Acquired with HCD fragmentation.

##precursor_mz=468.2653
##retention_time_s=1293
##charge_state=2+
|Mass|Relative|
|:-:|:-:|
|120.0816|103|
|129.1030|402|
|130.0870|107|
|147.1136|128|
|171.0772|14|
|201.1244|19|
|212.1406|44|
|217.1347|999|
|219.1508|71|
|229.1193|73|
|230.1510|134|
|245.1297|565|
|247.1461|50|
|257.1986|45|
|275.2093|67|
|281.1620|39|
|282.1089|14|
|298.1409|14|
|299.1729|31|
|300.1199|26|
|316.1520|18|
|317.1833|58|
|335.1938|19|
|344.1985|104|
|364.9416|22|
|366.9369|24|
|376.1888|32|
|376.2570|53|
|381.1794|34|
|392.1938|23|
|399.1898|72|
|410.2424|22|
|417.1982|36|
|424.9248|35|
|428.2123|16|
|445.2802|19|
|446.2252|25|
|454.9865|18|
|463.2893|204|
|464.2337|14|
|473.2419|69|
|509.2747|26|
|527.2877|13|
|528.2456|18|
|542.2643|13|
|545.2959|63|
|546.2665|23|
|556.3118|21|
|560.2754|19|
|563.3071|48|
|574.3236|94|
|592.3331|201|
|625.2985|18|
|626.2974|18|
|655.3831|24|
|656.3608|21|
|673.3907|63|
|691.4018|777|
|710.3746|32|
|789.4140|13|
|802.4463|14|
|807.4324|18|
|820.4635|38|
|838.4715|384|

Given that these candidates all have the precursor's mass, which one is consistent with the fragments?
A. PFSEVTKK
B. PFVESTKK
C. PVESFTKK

B, peptide PFVESTKK.

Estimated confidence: very strong
Identified fragments: 147.1136 -> y1; 275.2093 -> y2; 376.2570 -> y3; 463.2893 -> y4; 592.3331 -> y5; 691.4018 -> y6; 838.4715 -> y7; 245.1297 -> b2; 344.1985 -> b3; 473.2419 -> b4; 560.2754 -> b5; 789.4140 -> b7; 129.1030 -> y1-H2O; 130.0870 -> y1-NH3; 257.1986 -> y2-H2O; 445.2802 -> y4-H2O; 574.3236 -> y5-H2O; 673.3907 -> y6-H2O; 820.4635 -> y7-H2O; 542.2643 -> b5-H2O; 217.1347 -> a2; 201.1244 -> VE-CO internal; 212.1406 -> TK-H2O internal; 219.1508 -> FV-CO internal; 229.1193 -> VE internal; 230.1510 -> TK internal; 247.1461 -> FV internal; 298.1409 -> VES-H2O internal; 299.1729 -> STK-H2O internal; 316.1520 -> VES internal; 317.1833 -> STK internal; 376.1888 -> FVE internal; 417.1982 -> VEST internal; 446.2252 -> ESTK internal; 120.0816 -> imm F